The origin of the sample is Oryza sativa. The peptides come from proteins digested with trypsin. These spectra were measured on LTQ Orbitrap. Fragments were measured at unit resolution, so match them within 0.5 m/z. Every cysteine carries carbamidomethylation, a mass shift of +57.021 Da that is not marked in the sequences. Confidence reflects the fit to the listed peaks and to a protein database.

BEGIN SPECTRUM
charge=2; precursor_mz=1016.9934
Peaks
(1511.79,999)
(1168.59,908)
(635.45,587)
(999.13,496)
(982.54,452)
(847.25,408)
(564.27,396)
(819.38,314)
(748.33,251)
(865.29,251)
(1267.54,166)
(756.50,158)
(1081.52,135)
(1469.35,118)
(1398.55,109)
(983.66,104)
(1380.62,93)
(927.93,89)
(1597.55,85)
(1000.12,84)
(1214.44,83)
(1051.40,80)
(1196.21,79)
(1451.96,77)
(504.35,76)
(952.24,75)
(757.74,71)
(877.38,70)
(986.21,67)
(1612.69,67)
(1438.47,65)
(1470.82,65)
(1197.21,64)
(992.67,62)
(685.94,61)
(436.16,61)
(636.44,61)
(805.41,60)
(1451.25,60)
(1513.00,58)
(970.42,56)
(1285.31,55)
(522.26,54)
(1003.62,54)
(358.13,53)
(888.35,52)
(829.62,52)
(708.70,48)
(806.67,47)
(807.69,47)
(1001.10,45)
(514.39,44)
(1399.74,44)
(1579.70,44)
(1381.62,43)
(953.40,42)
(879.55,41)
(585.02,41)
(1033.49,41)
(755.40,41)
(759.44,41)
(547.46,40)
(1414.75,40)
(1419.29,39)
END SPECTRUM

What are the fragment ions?
436.16 -> y3, 564.27 -> y4, 635.45 -> y5, 819.38 -> y7, 982.54 -> y8, 1081.52 -> y9, 1168.59 -> y10, 1414.75 -> y12, 1511.79 -> y13, 756.50 -> y13++, 1612.69 -> y14, 522.26 -> b4, 865.29 -> b7, 1051.40 -> b9, 1214.44 -> b10, 1398.55 -> b12, 1597.55 -> b14, 504.35 -> b4-H2O, 847.25 -> b7-H2O, 1033.49 -> b9-H2O, 1380.62 -> b12-H2O, 1579.70 -> b14-H2O, 748.33 -> y6 or b6-H2O, 1267.54 -> y11 or b11-H2O, 636.44 -> y5 isotope, 983.66 -> y8 isotope, 1399.74 -> b12 isotope

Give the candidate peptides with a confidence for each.
EQYTPFVSVYALAQCTR (99%)

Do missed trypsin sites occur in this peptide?
None present.

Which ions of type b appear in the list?
b4, b7, b9, b10, b12 and b14.